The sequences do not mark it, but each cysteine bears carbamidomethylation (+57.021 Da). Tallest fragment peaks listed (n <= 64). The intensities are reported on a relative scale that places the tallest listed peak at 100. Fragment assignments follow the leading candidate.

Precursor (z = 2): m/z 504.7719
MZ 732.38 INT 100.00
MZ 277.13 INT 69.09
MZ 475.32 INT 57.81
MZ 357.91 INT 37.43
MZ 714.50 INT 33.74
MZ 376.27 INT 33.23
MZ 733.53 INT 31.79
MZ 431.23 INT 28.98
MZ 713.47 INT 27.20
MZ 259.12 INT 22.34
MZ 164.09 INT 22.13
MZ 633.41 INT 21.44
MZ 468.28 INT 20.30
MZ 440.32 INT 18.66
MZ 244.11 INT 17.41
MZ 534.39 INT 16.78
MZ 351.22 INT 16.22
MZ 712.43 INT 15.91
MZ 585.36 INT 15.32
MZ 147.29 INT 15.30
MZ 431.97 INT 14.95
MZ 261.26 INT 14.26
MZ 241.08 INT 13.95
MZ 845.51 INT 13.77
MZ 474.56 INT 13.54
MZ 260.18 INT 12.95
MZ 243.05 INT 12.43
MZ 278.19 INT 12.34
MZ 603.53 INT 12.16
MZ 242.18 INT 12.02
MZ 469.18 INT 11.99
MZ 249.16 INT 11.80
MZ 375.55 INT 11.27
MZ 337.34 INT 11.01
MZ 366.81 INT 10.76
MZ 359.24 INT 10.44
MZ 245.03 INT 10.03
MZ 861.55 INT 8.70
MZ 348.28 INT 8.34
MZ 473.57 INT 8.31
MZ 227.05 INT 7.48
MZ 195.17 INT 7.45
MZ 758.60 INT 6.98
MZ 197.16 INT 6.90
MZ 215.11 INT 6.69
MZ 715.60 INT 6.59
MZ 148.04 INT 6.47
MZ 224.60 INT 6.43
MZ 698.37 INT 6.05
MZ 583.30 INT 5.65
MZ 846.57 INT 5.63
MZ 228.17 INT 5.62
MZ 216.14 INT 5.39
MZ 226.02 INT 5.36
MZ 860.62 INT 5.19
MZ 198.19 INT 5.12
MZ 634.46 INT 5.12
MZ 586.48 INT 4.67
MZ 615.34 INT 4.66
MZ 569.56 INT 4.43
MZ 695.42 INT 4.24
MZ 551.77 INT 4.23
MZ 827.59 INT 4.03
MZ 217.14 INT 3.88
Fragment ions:
| m/z | ion |
|---|---|
| 148.04 | y1 |
| 277.13 | y2 |
| 534.39 | y4 |
| 633.41 | y5 |
| 732.38 | y6 |
| 845.51 | y7 |
| 164.09 | b1 |
| 376.27 | b3 |
| 475.32 | b4 |
| 603.53 | b5 |
| 861.55 | b7 |
| 615.34 | y5-H2O |
| 827.59 | y7-H2O |
| 585.36 | b5-H2O |
| 714.50 | b6-H2O |
| 249.16 | a2 |
| 348.28 | a3 |
| 259.12 | y2-H2O or b2-H2O |
| 357.91 | y6-H2O++ or b6-H2O++ |
| 366.81 | y6++ or b6++ |
| 634.46 | y5 isotope |
| 715.60 | b6-H2O isotope |
| 733.53 | y6 isotope |
| 846.57 | y7 isotope |
Leading candidate: [+26.0157]-HIVVKEEE, 90%
Modified residues: an acetaldehyde adduct on the N-terminus; Monoisotopic mass: 1007.5288 Da; Precursor mass error: +0.5 ppm; Bond coverage: 7 of 7; Precursor neutral mass: 1007.529 Da

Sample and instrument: The specimen is from Bacillus subtilis subsp. subtilis str. 168. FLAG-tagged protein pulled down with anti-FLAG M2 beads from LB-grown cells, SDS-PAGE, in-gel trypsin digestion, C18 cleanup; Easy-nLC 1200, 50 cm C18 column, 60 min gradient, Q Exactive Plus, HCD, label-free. The sample: strain: 168; material: cells; medium: LB; extract: anti-FLAG affinity pull-down, in-gel tryptic digest. The digesting enzyme was trypsin. Instrument: Q Exactive Plus. Fragment m/z values are accurate only to about 0.5.